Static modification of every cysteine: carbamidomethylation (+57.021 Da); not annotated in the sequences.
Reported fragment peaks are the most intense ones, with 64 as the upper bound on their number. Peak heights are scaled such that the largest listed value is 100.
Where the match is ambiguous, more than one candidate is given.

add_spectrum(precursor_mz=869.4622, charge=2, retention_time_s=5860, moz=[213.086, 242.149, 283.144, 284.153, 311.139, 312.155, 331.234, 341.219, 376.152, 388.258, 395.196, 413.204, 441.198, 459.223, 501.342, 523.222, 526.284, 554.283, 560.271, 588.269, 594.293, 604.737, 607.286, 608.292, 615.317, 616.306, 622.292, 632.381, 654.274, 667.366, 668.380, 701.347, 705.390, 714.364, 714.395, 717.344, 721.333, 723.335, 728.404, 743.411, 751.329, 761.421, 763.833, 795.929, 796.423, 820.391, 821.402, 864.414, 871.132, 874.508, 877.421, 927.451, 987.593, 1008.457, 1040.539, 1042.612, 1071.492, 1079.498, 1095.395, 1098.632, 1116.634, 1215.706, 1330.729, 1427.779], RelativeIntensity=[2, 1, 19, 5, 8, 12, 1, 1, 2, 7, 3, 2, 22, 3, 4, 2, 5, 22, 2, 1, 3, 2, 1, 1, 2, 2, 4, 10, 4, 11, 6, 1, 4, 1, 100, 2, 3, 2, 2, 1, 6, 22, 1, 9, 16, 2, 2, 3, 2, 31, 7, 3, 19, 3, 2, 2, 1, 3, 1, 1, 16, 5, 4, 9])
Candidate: FYPDVEIIEMLGALK
Confidence in the match: 0.99
Could also be: none close
Chemical formula: C82H128N16O23S | Precursor mass error: +2.3 ppm | Matched intensity: 78% | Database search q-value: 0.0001 | Precursor neutral mass: 1736.910 Da
Peak annotations: 331.23 [y3] | 388.26 [y4] | 501.34 [y5] | 632.38 [y6] | 761.42 [y7] | 874.51 [y8] | 987.59 [y9] | 1116.63 [y10] | 1215.71 [y11] | 1330.73 [y12] | 1427.78 [y13] | 714.40 [y13++] | 795.93 [y14++] | 311.14 [b2] | 523.22 [b4] | 622.29 [b5] | 751.33 [b6] | 864.41 [b7] | 743.41 [y7-H2O] | 1098.63 [y10-H2O] | 705.39 [y13-H2O++] | 283.14 [a2] | 594.29 [a5] | 723.34 [a6] | 213.09 [internal-PD] | 242.15 [internal-LGA] | 312.16 [internal-PDV] | 376.15 [internal-YPD] | 441.20 [internal-PDVE] | 554.28 [internal-PDVEI] | 667.37 [internal-PDVEII]

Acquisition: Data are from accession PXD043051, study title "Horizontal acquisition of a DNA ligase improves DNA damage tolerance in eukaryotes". The sample analysed here came from Adineta vaga. The digestion used trypsin. The instrument was timsTOF Pro.